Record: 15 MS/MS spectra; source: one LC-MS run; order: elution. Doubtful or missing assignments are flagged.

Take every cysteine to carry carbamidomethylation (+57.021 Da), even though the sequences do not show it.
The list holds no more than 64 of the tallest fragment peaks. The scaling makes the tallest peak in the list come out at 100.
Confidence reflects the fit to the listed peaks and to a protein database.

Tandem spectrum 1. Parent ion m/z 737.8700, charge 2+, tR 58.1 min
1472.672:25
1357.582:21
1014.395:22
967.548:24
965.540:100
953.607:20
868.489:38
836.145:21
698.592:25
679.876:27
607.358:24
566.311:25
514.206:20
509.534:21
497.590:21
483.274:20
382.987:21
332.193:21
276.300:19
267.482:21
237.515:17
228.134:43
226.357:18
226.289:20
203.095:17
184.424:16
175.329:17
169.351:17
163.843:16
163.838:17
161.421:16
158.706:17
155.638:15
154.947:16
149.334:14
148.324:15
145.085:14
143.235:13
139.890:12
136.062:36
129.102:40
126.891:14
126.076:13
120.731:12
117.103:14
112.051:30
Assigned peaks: 332.19 is y3, 868.49 is y8, 965.54 is y9, 483.27 is y9++, 228.13 is b2, 129.10 is y1-H2O
Interpretation: VQTT(ph)PPPTIQGQK, 0.60; VQT(ph)TPPPTIQGQK, 0.30
Same sequence; the site is what is uncertain.
Taxon: Mus musculus

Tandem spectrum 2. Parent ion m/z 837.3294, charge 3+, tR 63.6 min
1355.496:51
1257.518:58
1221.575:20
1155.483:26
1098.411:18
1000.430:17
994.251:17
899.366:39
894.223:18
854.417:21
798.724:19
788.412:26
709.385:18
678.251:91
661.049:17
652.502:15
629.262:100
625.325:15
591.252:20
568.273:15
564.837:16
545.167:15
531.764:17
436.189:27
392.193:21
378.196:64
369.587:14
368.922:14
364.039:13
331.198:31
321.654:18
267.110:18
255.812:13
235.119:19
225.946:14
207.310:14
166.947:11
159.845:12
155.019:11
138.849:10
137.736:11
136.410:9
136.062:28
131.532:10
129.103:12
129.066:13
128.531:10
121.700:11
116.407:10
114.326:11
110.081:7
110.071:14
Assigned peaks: 331.20 is y3, 1098.41 is y10, 1355.50 is y12, 678.25 is y12++, 267.11 is b2, 899.37 is b8, 1155.48 is b11, 129.10 is y1-H2O, 1000.43 is y10-H3PO4, 1257.52 is y12-H3PO4, 629.26 is y12-H3PO4++, 591.25 is b6-H3PO4, 129.07 is int AG, 545.17 is int PCGDD, 110.07 is immonium H
Interpretation: HEAPSS(ph)PLAGQPCGDDQNAS(ph)PSK, 0.65; HEAPS(ph)SPLAGQPCGDDQNAS(ph)PSK, 0.20
Same sequence; the site is what is uncertain.
Taxon: Mus musculus

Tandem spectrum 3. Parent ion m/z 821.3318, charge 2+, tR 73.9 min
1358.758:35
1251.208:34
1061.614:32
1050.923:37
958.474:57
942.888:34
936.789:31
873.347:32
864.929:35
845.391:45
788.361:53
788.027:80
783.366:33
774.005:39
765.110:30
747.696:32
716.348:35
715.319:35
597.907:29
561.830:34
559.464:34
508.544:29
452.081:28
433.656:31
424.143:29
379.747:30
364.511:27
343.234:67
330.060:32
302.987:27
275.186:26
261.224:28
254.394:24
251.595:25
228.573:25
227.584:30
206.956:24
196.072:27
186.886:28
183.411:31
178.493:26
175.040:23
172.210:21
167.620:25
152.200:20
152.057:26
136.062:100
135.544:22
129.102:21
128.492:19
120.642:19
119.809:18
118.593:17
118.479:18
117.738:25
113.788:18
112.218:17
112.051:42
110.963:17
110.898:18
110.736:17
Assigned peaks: 343.23 is y3, 716.35 is y6, 845.39 is y7, 958.47 is y8, 129.10 is y1-H2O, 715.32 is y13-H3PO4++
Interpretation: GGSS(ph)GEELEDEEPVK, 0.70; GGS(ph)SGEELEDEEPVK, 0.20
Same sequence; the site is what is uncertain.
Taxon: Mus musculus

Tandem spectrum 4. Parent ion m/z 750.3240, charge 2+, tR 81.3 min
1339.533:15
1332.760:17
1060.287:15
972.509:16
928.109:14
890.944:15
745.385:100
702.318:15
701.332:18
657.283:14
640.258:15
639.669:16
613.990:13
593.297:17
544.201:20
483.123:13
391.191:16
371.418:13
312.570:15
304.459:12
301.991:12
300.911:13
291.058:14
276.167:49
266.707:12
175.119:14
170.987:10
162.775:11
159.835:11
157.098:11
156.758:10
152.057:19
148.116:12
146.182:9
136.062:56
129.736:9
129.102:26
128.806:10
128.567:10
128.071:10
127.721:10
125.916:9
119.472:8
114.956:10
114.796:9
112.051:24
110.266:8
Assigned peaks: 175.12 is y1, 276.17 is y2, 391.19 is y3, 745.39 is y7, 972.51 is y9, 593.30 is y12-H3PO4++, 544.20 is b6-H3PO4, 657.28 is b7-H3PO4, 701.33 is p-H3PO4++
Interpretation: SESS(ph)GNLPSVADTR, 0.55; SES(ph)SGNLPSVADTR, 0.35; S(ph)ESSGNLPSVADTR, 0.10
Same sequence; the site is what is uncertain.
Taxon: Mus musculus

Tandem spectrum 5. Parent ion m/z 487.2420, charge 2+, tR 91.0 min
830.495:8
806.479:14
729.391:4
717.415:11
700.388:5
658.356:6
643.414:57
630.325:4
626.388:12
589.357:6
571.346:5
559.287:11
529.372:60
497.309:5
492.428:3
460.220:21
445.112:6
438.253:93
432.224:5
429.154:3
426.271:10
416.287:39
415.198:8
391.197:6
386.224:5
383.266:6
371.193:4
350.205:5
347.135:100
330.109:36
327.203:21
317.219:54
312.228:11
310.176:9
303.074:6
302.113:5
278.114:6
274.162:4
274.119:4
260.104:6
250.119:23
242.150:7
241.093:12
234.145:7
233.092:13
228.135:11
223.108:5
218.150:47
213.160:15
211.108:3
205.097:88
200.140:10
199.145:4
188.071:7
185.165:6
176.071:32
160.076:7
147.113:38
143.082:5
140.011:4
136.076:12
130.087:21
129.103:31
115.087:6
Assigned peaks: 147.11 is y1, 218.15 is y2, 317.22 is y3, 416.29 is y4, 529.37 is y5, 643.41 is y6, 806.48 is y7, 445.11 is b3, 129.10 is y1-H2O, 130.09 is y1-NH3, 200.14 is y2-H2O, 626.39 is y6-NH3, 233.09 is b2-H3PO4, 347.14 is b3-H3PO4, 460.22 is b4-H3PO4, 559.29 is b5-H3PO4, 658.36 is b6-H3PO4, 729.39 is b7-H3PO4, 140.01 is a1, 303.07 is a2, 438.25 is p-H3PO4++, 185.17 is int LV-CO, 199.15 is int VV, 213.16 is int LV, 228.14 is int NL, 250.12 is int YN-CO, 278.11 is int YN, 312.23 is int LVV, 327.20 is int NLV, 383.27 is int LVVA, 391.20 is int YNL, 426.27 is int NLVV, 136.08 is immonium Y
Interpretation: S(ph)YNLVVAK, 0.99
Modifications: phosphorylation on S1
Taxon: Mus musculus
Stretches of unproven order: none

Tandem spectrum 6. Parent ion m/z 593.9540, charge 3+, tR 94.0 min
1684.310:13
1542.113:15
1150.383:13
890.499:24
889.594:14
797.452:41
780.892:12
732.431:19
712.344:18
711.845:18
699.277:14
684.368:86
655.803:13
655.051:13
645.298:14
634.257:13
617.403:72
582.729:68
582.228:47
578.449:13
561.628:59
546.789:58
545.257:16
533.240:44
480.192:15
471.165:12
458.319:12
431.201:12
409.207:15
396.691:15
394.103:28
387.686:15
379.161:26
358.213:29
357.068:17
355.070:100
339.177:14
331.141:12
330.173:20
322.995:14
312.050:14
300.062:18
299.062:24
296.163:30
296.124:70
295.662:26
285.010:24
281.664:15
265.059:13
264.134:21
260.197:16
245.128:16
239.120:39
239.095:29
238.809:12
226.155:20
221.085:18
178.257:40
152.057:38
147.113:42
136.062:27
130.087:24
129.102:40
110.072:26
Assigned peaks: 147.11 is y1, 260.20 is y2, 617.40 is y5, 732.43 is y6, 890.50 is y8, 546.79 is y10++, 582.23 is b10++, 129.10 is y1-H2O, 130.09 is y1-NH3, 239.12 is b4-H3PO4++, 295.66 is b5-H3PO4++, 339.18 is b6-H3PO4++, 379.16 is b6-H2O++, 396.69 is b7-H3PO4++, 480.19 is b8-H2O++, 533.24 is b10-H3PO4++, 711.85 is b13-H3PO4++, 358.21 is int PFL, 110.07 is immonium H, 582.73 is b10++ 13C, 712.34 is b13-H3PO4++ 13C
Interpretation: HRNS(ph)LSDSADPFLIK, 0.99
Modifications: phosphorylation on S4
Taxon: Mus musculus
Stretches of unproven order: H1-L5, S6-D7, S8-A9, P11-L13

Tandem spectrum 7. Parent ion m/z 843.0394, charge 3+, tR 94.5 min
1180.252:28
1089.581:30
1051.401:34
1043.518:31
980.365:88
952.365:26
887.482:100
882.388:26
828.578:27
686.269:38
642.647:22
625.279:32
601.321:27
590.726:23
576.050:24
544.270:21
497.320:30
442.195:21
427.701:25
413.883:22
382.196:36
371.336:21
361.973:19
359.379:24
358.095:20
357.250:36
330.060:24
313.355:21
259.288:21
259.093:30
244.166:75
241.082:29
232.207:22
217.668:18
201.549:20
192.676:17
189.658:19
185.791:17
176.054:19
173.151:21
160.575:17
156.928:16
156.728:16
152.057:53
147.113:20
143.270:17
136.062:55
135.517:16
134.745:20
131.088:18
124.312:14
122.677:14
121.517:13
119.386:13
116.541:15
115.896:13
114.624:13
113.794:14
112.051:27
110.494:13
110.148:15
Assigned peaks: 147.11 is y1, 244.17 is y2, 357.25 is y3, 887.48 is y9, 1089.58 is y11, 980.37 is b8, 1051.40 is b9, 590.73 is b10++, 686.27 is b6-H3PO4, 882.39 is b8-H3PO4, 952.37 is a8
Interpretation: RADNCS(ph)PVAEEETTGSAESVLPK, 0.90
Modifications: phosphorylation on S6
Taxon: Mus musculus
Stretches of unproven order: R1-V8, G15-V20

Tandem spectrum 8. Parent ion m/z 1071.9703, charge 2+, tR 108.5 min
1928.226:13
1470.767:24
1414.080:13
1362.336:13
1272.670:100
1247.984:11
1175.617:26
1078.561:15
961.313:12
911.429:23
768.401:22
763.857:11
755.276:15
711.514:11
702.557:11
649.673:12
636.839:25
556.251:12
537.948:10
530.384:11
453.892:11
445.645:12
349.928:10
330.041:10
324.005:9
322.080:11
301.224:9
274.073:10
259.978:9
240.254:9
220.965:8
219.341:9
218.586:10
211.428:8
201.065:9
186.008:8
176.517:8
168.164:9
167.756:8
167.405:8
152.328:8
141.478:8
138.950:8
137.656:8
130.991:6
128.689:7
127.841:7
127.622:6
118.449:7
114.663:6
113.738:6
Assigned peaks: 768.40 is y7, 1078.56 is y11, 1175.62 is y12, 1272.67 is y13, 636.84 is y13++, 1470.77 is y15, 911.43 is y18++, 322.08 is b3
Interpretation: GPS(ph)PSS(ph)PTPPPAAAPAEQAPR, 0.75; GPS(ph)PS(ph)SPTPPPAAAPAEQAPR, 0.15
Same sequence; the site is what is uncertain.
Taxon: Mus musculus

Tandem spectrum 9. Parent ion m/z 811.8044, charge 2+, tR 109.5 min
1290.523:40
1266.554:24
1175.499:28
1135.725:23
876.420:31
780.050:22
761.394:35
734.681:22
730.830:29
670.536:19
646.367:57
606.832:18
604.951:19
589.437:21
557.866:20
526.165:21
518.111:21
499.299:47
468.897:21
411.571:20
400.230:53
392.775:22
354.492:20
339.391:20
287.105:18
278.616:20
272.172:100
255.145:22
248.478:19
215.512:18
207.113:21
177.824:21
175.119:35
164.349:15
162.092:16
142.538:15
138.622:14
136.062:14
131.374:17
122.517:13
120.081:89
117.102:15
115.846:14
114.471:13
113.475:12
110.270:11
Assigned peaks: 175.12 is y1, 272.17 is y2, 400.23 is y3, 499.30 is y4, 646.37 is y5, 761.39 is y6, 876.42 is y7, 255.15 is y2-NH3, 1175.50 is y10-H3PO4, 1290.52 is y11-H3PO4, 207.11 is a2, 120.08 is immonium F
Interpretation: FSDDS(ph)DDDFVQPR, 0.98
Modifications: phosphorylation on S5
Taxon: Mus musculus
Stretches of unproven order: F1-D6

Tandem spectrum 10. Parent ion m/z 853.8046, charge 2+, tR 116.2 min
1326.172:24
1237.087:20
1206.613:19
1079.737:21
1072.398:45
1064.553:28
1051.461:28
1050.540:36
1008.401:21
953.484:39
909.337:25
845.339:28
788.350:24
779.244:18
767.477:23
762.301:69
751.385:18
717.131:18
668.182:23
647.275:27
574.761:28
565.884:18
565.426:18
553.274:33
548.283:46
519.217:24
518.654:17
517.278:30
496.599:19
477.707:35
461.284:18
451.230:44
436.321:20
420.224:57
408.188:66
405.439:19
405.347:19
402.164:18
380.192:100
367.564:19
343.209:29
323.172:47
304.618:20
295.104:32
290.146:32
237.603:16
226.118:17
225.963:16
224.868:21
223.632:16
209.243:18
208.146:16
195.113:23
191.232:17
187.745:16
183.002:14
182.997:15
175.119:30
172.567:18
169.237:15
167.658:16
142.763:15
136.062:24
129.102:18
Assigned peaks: 175.12 is y1, 290.15 is y2, 519.22 is y4, 647.28 is y5, 762.30 is y6, 909.34 is y7, 1072.40 is y8, 845.34 is y7-CH4SO, 1008.40 is y8-CH4SO, 295.10 is b3-H3PO4, 408.19 is b4-H3PO4
Interpretation: (pyro)-QNS(ph)LEYM(ox)DQNDDR, 0.99
Modifications: cyclisation to pyroglutamate on the N-terminus, phosphorylation on S3 and oxidation on M7
Taxon: Mus musculus
Stretches of unproven order: Q1-E5, N10-D11

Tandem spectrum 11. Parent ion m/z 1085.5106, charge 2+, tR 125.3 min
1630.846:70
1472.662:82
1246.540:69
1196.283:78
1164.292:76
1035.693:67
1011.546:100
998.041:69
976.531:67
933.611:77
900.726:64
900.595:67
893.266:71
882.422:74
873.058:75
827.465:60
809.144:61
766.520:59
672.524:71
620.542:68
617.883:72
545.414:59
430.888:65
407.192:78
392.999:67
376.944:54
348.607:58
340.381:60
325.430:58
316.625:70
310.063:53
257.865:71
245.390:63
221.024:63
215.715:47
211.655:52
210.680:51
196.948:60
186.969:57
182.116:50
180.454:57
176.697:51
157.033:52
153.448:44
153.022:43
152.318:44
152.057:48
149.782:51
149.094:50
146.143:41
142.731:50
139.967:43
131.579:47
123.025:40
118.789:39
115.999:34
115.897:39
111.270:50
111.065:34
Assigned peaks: 827.47 is y8, 1011.55 is y10, 882.42 is y18++, 407.19 is b4
Interpretation: SAFTPATATGSS(ph)PSPVLGQGEK, 0.25; SAFTPAT(ph)ATGSSPSPVLGQGEK, 0.15; SAFTPATAT(ph)GSSPSPVLGQGEK, 0.10; SAFTPATATGS(ph)SPSPVLGQGEK, 0.05
Same sequence; the site is what is uncertain.

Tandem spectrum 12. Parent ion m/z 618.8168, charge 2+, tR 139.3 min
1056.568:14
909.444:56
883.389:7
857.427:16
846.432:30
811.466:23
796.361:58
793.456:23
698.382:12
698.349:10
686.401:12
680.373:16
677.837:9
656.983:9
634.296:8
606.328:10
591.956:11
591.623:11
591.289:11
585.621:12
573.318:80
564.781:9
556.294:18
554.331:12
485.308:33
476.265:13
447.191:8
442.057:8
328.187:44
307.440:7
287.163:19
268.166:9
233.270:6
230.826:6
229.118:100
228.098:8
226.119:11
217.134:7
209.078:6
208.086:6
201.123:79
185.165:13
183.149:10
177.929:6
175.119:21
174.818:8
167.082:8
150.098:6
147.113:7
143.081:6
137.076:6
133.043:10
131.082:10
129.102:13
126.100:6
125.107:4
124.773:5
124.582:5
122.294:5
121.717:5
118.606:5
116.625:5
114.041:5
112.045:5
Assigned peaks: 147.11 is y1, 485.31 is y4, 796.36 is y7, 909.44 is y8, 229.12 is b2, 328.19 is b3, 129.10 is y1-H2O, 554.33 is y5-H3PO4, 634.30 is y5-H2O, 698.38 is y7-H3PO4, 811.47 is y8-H3PO4, 201.12 is a2, 226.12 is int PQ
Interpretation: DLVLGSS(ph)PQLK, 0.98
Modifications: phosphorylation on S7
Taxon: Mus musculus
Stretches of unproven order: D1-L2, G5-S7, P8-L10

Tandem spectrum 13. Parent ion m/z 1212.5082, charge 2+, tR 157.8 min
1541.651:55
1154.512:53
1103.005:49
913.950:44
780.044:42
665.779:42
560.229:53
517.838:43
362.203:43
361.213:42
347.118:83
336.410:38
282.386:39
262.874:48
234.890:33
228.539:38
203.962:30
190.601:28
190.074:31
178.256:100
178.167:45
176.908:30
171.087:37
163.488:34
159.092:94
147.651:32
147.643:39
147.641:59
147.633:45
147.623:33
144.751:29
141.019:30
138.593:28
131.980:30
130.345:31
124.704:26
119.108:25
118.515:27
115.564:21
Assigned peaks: 362.20 is y3, 347.12 is b2, 560.23 is b4, 159.09 is immonium W
Interpretation: WCNVQSTQEEFEELTT(ph)SQK, 0.35; WCNVQSTQEEFEELT(ph)TSQK, 0.20
Same sequence; the site is what is uncertain.

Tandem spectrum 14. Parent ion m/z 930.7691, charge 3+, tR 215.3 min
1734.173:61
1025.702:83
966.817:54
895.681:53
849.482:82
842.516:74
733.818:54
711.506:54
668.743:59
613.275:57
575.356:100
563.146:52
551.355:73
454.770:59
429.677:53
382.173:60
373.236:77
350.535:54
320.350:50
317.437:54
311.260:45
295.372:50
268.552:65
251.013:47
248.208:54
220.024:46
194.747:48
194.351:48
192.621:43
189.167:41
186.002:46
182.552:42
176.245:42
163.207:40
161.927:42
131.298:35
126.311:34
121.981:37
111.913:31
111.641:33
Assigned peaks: 551.36 is y5, 373.24 is y7++, 842.52 is y8, 575.36 is y11++
Interpretation: ESEVCPVPTNS(ph)PS(ph)PPPLPPPPPLPK, 0.20; ES(ph)EVCPVPTNS(ph)PSPPPLPPPPPLPK, 0.15; ES(ph)EVCPVPTNSPS(ph)PPPLPPPPPLPK, 0.15
Same sequence; the site is what is uncertain.

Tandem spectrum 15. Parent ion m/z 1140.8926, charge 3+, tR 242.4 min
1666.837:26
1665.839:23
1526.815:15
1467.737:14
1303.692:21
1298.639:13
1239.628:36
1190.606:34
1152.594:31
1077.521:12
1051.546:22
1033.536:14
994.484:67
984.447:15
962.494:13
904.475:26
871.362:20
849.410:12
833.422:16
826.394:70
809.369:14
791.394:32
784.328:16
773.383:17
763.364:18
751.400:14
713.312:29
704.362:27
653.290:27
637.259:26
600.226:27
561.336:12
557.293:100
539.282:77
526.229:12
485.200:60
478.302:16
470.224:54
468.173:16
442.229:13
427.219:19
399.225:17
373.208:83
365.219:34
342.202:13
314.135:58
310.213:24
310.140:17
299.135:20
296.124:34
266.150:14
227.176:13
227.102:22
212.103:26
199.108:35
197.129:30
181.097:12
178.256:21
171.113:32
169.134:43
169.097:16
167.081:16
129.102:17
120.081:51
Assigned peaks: 373.21 is y3, 557.29 is y5, 704.36 is y6, 791.39 is y7, 904.48 is y8, 1051.55 is y9, 1152.59 is y10, 1239.63 is y11, 1467.74 is y13, 1665.84 is y15, 833.42 is y15++, 227.18 is b2, 342.20 is b3, 826.39 is b8, 994.48 is b10, 1190.61 is b12, 1303.69 is b13, 129.10 is y1-H2O, 442.23 is y4-H2O, 539.28 is y5-H2O, 773.38 is y7-H2O, 1033.54 is y9-H2O, 809.37 is b8-NH3, 169.10 is int PA, 169.13 is int PV-CO, 171.11 is int PT-CO, 181.10 is int PT-H2O, 197.13 is int PV, 199.11 is int PT, 212.10 is int PN, 227.10 is int EP, 266.15 is int PAP, 296.12 is int PTD-H2O, 299.14 is int PNS, 310.21 is int PVL, 314.14 is int PTD, 365.22 is int PAPV, 427.22 is int PTDL, 478.30 is int PAPVL, 485.20 is int PNSGE, 120.08 is immonium F, 1666.84 is y15 13C
Interpretation: ILDPNSGEPAPVLSS(ph)PTPTDLSTFLSFPSPEK, 0.60; ILDPNSGEPAPVLSSPT(ph)PTDLSTFLSFPSPEK, 0.25; ILDPNSGEPAPVLS(ph)SPTPTDLSTFLSFPSPEK, 0.10
Same sequence; the site is what is uncertain.
Taxon: Mus musculus

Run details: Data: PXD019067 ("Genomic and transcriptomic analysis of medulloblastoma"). The sample originates from Mus musculus. The study asks how loss of the nuclear-envelope phosphatase CTDNEP1 drives MYC-amplified medulloblastoma. Label-free phosphoproteomics compared primary cerebellar neural progenitor cells from Ctdnep1 conditional knockout mice with control mice to find candidate CTDNEP1 substrates. Proteins were subjected to digestion with trypsin. Data acquired on LTQ Orbitrap Elite.